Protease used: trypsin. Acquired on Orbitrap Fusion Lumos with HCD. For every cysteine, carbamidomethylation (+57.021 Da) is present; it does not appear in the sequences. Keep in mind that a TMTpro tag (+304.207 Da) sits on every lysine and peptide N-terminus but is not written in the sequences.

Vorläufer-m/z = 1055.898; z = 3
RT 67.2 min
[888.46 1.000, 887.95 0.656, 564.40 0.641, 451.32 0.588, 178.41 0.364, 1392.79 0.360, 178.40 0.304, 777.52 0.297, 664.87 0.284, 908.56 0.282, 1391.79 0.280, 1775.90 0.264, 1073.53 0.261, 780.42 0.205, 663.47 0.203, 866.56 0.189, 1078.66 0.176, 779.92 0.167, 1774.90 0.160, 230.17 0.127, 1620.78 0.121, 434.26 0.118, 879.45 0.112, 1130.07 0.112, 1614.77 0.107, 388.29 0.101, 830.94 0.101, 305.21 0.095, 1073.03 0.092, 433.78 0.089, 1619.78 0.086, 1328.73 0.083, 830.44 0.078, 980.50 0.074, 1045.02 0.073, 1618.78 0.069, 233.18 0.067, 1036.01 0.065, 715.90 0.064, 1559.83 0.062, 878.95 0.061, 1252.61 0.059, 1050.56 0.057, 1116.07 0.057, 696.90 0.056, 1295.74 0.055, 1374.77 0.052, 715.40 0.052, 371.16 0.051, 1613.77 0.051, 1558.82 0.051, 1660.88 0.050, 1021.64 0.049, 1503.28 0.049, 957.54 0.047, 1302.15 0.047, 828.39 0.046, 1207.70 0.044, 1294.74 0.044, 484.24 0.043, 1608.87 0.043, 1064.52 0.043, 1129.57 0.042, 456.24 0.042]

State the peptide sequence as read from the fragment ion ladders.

The precursor ion (m/z 1055.898, charge 3+) has a neutral mass of 3164.672 Da.

Take water plus a proton (19.018) as the start and read the y series from the C-terminus:
y1 451.32: +432.30 = K(+304.21)
y2 564.40: +113.08 = L/I
y3 663.47: +99.07 = V
y4 777.52: +114.05 = N
y5 908.56: +131.04 = M
y6 1021.64: +113.08 = L/I
y7 1078.66: +57.02 = G
y8 1207.70: +129.04 = E
y9 1294.74: +87.04 = S
y10 1391.79: +97.05 = P
From the last y ion to the whole peptide (MH+): 1773.89 = unidentified residues

Beginning at a proton (1.007), read the b ions from the N-terminus:
b1 434.26: +433.25 = E with the terminal +304.21
b2 866.56: +432.30 = K(+304.21)
b(n) 1328.73: +462.17 = unidentified residues
b(n) 1558.82: +230.09 = perhaps E + T, or M + V (order unknown)
b(n) 1774.90: +216.08 = perhaps D + T, or E + S (order unknown)

These singly charged ions give only part of the sequence: EK<462.17><230.09><216.08>PSEGLMNVLK. L = Leu or Ile.

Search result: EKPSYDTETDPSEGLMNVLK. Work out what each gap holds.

PSYD accounts for the 462.17 gap (calc. 462.175).
TE accounts for the 230.09 gap (calc. 230.090).
TD accounts for the 216.08 gap (calc. 216.075).
Total: 3164.673 Da calculated, 3164.672 Da from the precursor.

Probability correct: 99%
Identified fragments:
m/z 305.21: tag ion
m/z 371.16: internal PSEG
m/z 433.78: b(2)(2+)
m/z 434.26: b(1)
m/z 451.32: y(1)
m/z 484.24: internal PSEGL
m/z 564.40: y(2)
m/z 663.47: y(3)
m/z 664.87: b(6)(2+)
m/z 715.40: b(7)(2+)
m/z 715.90: b(7)(2+) M+1
m/z 777.52: y(4)
m/z 779.92: b(8)(2+)
m/z 780.42: b(8)(2+) M+1
m/z 830.44: b(9)(2+)
m/z 830.94: b(9)(2+) M+1
m/z 866.56: b(2)
m/z 878.95: b(10)-18(2+)
m/z 879.45: b(10)-18(2+) M+1
m/z 887.95: b(10)(2+)
m/z 888.46: b(10)(2+) M+1
m/z 908.56: y(5)
m/z 1021.64: y(6)
m/z 1036.01: b(13)-17(2+)
m/z 1073.03: b(14)(2+)
m/z 1078.66: y(7)
m/z 1129.57: b(15)(2+)
m/z 1130.07: b(15)(2+) M+1
m/z 1207.70: y(8)
m/z 1294.74: y(9)
m/z 1295.74: y(9) M+1
m/z 1328.73: b(6)
m/z 1374.77: y(10)-17
m/z 1391.79: y(10)
m/z 1392.79: y(10) M+1
m/z 1558.82: b(8)
m/z 1559.83: b(8) M+1
m/z 1774.90: b(10)
m/z 1775.90: b(10) M+1